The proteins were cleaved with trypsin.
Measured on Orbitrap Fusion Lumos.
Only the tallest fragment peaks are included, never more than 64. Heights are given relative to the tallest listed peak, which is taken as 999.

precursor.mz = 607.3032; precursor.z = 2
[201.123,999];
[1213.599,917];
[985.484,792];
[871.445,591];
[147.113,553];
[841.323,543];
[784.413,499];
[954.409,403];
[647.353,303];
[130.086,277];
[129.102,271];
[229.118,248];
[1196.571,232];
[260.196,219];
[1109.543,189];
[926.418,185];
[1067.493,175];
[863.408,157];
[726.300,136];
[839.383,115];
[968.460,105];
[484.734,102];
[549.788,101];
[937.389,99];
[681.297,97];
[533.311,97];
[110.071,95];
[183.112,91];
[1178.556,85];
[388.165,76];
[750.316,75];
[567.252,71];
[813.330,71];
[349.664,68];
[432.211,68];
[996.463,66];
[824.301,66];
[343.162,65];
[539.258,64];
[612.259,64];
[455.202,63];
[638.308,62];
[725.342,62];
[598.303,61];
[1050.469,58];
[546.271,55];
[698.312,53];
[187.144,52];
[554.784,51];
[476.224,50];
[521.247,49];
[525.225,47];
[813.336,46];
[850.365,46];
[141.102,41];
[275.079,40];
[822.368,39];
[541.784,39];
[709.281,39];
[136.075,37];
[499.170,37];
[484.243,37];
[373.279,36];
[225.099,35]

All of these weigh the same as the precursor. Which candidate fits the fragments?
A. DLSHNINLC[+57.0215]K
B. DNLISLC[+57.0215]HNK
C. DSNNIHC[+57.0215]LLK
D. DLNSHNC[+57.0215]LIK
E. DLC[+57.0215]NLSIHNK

Option D. b and y ions matched: 7 for A, 5 for B, 9 for C, 16 for D and 5 for E.

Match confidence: 0.99
Peaks accounted for:
a2 201.12
prec 1213.60
y8 985.48
y7 871.45
y1 147.11
b7 841.32
y6 784.41
b8 954.41
y5 647.35
y1-NH3 130.09
y1-H2O 129.10
b2 229.12
y2 260.20
a8 926.42
b9 1067.49
y8-NH3 968.46
y8-NH3²⁺ 484.73
y9²⁺ 549.79
b8-NH3 937.39
b6 681.30
y4 533.31
imm(H) 110.07
int(NC[+57.0215]L) 388.17
b5 567.25
a7 813.33
b7-NH3 824.30
b3 343.16
a5 539.26
prec-H2O²⁺ 598.30
b9-NH3 1050.47
int(HNC[+57.0215]L) 525.23
int(NC[+57.0215]) 275.08
int(SHNC[+57.0215]) 499.17
y8-H2O²⁺ 484.24
y3 373.28
int(SH) 225.10